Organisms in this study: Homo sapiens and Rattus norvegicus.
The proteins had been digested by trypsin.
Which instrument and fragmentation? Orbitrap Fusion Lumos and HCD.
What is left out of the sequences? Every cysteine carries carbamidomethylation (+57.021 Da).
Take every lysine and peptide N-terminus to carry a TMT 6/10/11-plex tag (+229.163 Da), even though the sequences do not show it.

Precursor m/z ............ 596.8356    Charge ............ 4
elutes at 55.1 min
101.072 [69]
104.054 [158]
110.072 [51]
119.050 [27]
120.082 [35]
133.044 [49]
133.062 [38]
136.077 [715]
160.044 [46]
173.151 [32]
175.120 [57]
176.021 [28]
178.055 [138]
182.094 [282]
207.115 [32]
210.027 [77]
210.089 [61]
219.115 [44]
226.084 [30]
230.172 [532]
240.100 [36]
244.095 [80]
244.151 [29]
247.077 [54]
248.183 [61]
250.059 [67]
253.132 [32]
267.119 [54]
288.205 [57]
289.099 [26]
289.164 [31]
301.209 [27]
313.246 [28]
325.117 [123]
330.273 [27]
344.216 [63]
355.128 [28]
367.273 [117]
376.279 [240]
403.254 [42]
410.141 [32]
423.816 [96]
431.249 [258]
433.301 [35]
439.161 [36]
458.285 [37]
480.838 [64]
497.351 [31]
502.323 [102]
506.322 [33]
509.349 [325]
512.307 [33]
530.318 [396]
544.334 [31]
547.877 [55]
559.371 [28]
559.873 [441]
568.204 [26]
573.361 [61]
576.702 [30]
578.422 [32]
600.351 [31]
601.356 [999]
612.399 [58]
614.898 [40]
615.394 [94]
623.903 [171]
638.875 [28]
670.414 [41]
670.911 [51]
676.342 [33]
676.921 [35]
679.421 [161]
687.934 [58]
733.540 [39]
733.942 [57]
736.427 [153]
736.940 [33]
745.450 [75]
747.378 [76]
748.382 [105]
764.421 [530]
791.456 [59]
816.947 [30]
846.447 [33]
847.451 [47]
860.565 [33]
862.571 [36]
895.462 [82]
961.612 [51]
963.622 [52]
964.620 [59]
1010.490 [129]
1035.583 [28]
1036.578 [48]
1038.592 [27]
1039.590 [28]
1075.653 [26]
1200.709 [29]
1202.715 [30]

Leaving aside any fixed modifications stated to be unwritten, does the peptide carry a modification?
Negative.

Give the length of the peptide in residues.
A total of 15 residues.

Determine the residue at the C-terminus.
Lysine, written K.

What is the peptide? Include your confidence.
NSVAYMDQQTGNLKK - 99%

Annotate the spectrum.
601.356 is b4, 136.077 is immonium Y, 230.172 is whole tag, 764.421 is b5, 559.873 is y6++, 530.318 is b3, 509.349 is y5++, 431.249 is b2, 376.279 is y1, 623.903 is y7++, 679.421 is y8-NH3++, 104.054 is immonium M, 736.427 is a5, 1010.490 is b7, 367.273 is y2++, 502.323 is a3, 423.816 is y3++, 615.394 is y7-NH3++, 895.462 is b6, 244.095 is int. DQ, 745.450 is y9++, 101.072 is immonium Q, 480.838 is y4++, 344.216 is b1, 573.361 is a4, 687.934 is y8++, 247.077 is int. MD, 403.254 is a2, 614.898 is y7-H2O++, 733.540 is y2, 512.307 is b3-H2O, 736.940 is y9-NH3++, 410.141 is int. YMD

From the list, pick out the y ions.
y1, y2, y3, y4, y5, y6, y7, y8 and y9.